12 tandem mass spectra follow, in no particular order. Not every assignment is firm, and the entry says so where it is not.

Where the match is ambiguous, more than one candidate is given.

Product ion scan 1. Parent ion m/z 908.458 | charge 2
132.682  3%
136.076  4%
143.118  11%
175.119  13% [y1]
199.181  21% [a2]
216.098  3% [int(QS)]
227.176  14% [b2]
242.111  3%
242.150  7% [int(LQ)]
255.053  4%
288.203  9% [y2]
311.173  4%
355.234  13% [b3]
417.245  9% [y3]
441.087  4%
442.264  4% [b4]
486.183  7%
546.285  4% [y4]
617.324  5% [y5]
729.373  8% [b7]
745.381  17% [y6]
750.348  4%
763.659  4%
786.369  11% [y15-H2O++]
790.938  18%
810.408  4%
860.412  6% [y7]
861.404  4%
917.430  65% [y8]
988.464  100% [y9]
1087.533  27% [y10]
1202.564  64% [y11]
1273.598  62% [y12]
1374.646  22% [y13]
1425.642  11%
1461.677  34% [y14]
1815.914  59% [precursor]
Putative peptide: LLQSTADVAGDQAEEIR
Match probability: 99%
Backbone bonds with an ion: 15 of 16; Measured neutral mass: 1814.901 Da

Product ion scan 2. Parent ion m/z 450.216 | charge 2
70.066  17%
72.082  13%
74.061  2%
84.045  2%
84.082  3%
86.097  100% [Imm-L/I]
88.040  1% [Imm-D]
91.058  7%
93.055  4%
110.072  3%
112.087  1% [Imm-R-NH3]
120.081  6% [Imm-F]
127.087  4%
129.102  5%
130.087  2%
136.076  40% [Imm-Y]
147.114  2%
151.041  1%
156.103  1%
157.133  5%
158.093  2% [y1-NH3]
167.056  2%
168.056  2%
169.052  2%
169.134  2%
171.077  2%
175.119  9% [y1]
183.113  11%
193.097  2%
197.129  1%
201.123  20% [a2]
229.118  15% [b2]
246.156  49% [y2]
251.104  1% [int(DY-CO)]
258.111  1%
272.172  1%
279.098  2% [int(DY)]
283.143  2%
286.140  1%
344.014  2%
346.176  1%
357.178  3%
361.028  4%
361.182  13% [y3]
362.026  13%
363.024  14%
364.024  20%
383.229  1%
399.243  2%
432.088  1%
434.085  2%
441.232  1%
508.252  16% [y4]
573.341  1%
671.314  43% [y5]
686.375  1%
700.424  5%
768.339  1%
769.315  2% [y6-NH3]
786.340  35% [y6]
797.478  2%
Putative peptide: LDYFDAR
Match probability: 99%
Backbone bonds with an ion: 6 of 6; Measured neutral mass: 898.417 Da

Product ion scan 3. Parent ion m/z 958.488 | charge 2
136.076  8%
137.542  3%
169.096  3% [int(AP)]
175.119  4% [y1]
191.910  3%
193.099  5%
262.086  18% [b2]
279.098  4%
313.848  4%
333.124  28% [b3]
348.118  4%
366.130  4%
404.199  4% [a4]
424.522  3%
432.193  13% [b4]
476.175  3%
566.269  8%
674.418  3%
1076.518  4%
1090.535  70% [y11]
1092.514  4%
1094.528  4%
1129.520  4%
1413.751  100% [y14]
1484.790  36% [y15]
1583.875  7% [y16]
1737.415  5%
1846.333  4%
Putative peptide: M(ox)NAVAPLIPC(cam)IVSGGSGTR
Match probability: 90%
Backbone bonds with an ion: 6 of 18; Measured neutral mass: 1914.961 Da

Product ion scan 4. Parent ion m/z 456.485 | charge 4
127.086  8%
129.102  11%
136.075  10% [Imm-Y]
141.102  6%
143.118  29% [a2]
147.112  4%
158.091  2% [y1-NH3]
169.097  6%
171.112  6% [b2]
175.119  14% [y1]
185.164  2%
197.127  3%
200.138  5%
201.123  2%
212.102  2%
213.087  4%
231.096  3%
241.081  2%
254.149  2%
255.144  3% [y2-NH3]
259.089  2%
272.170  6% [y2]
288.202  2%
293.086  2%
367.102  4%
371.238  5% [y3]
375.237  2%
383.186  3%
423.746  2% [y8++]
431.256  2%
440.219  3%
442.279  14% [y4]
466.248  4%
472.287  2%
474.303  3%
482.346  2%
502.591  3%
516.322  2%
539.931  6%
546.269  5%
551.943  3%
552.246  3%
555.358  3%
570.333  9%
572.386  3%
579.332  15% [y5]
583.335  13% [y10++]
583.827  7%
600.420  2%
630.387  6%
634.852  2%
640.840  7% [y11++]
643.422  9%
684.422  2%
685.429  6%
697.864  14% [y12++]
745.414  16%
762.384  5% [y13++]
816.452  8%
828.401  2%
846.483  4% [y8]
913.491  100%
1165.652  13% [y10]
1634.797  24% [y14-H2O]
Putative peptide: AVEENDYRPGLHAVPR
Match probability: 99%
Backbone bonds with an ion: 11 of 15; Measured neutral mass: 1821.911 Da

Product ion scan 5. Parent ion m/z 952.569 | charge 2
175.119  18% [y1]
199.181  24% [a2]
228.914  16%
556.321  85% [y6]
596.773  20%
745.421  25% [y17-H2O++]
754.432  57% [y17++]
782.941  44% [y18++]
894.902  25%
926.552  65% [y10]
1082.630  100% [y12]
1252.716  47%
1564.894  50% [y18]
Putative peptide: LIIGPGTGLGVGSLLPLGGGR
Match probability: 90%
Backbone bonds with an ion: 6 of 20; Taxon: Pseudomonas aeruginosa; Measured neutral mass: 1903.123 Da

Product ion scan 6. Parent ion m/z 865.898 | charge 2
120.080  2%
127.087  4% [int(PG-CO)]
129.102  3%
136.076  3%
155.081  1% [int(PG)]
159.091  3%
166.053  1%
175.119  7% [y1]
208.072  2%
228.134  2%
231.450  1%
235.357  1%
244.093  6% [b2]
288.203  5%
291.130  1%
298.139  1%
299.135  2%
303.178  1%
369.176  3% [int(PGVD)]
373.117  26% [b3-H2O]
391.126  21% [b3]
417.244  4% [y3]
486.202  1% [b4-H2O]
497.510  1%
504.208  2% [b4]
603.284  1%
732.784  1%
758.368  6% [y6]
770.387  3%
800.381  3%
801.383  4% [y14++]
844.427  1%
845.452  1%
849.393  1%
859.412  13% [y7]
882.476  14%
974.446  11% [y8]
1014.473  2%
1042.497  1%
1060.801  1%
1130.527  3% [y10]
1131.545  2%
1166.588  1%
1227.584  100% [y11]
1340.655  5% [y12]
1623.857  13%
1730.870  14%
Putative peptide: ENM(ox)LPGVDTPEDLER
Match probability: 99%
Backbone bonds with an ion: 10 of 14; Taxon: Pseudomonas aeruginosa; Measured neutral mass: 1729.781 Da

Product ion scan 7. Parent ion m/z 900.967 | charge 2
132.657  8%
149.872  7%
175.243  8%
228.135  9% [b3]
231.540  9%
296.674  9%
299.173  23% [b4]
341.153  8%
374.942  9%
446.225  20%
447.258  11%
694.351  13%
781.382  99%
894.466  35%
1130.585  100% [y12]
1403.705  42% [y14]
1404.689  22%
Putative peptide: GVAAVC(cam)IGGGEATAIAVER
Match probability: 30%
Lower-ranked matches: GVAAVC(cam)IGGGEATALAVER 30%
Mass alone cannot separate the I and L versions.
Measured neutral mass: 1799.919 Da

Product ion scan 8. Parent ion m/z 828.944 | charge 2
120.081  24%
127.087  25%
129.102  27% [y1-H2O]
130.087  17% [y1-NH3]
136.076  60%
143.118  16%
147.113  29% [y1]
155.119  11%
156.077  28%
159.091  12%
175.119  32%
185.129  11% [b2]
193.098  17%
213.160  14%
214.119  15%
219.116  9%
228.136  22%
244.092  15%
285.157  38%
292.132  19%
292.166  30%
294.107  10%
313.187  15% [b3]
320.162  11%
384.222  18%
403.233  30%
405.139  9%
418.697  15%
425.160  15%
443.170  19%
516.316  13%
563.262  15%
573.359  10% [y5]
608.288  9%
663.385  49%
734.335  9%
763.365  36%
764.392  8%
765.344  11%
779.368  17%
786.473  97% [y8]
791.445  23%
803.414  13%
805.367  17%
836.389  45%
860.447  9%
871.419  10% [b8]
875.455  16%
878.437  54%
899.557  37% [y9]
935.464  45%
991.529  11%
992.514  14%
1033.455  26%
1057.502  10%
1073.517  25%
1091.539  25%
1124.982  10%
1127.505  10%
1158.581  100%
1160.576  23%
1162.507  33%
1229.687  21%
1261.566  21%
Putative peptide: LAQDSNEIGGVVDVIK
Match probability: 90%
Backbone bonds with an ion: 6 of 15; Taxon: Pseudomonas aeruginosa; Measured neutral mass: 1655.873 Da

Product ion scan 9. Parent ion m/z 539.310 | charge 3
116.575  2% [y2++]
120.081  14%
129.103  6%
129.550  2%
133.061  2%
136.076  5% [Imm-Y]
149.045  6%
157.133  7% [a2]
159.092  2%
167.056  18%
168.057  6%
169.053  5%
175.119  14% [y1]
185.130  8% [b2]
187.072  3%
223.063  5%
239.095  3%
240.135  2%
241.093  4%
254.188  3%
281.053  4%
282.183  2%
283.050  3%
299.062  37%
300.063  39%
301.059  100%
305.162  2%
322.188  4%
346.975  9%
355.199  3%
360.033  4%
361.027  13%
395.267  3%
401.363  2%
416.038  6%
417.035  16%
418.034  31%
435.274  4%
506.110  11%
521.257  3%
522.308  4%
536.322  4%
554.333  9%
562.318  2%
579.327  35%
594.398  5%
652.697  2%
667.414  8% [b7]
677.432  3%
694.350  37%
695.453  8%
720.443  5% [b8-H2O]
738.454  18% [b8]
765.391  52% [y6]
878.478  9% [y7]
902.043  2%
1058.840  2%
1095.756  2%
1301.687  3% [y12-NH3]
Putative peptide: LALGQLAALYLEQGR
Match probability: 85%
Backbone bonds with an ion: 6 of 14; Taxon: Pseudomonas aeruginosa; Measured neutral mass: 1614.908 Da

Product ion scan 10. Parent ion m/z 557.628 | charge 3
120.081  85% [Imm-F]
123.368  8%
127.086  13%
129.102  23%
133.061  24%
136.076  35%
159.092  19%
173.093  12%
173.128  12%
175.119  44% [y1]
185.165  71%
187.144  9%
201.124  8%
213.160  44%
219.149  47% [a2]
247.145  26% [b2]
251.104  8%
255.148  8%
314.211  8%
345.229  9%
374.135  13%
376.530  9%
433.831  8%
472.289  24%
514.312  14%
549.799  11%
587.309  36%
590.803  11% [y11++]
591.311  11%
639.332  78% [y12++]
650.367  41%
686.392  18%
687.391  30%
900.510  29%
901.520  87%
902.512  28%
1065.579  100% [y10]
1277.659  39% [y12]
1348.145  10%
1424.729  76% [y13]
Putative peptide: FVFPDGPGLRPTPDR
Match probability: 90%
Backbone bonds with an ion: 5 of 14; Measured neutral mass: 1669.862 Da

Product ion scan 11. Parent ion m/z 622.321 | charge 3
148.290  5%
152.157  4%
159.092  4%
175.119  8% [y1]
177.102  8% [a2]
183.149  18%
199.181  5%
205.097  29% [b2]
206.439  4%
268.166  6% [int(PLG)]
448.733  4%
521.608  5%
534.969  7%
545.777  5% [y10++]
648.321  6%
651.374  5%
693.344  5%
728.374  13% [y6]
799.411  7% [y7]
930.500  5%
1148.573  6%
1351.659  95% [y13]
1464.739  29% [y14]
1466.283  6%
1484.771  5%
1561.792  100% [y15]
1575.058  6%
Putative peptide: FGVPLGFGGPHAAYFATR
Match probability: 90%
Backbone bonds with an ion: 8 of 17; Taxon: Pseudomonas aeruginosa; Measured neutral mass: 1863.941 Da

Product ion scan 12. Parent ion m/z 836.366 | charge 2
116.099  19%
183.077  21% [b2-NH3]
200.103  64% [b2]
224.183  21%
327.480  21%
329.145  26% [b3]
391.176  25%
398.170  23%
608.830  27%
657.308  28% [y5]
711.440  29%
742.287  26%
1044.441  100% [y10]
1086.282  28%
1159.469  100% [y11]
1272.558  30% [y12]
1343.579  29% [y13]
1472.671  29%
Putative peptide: AQEALDGGSGEGDFYR
Match probability: 90%
Backbone bonds with an ion: 6 of 15; Measured neutral mass: 1670.717 Da

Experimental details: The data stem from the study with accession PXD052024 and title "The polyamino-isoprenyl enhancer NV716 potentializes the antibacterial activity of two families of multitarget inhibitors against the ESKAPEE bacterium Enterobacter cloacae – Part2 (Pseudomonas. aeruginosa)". Source species: Pseudomonas aeruginosa BWHPSA046. Proteins were cut into peptides with trypsin. Instrument: Q Exactive Plus. Where isotope peaks gave a fragment's charge, it was converted to its singly charged m/z.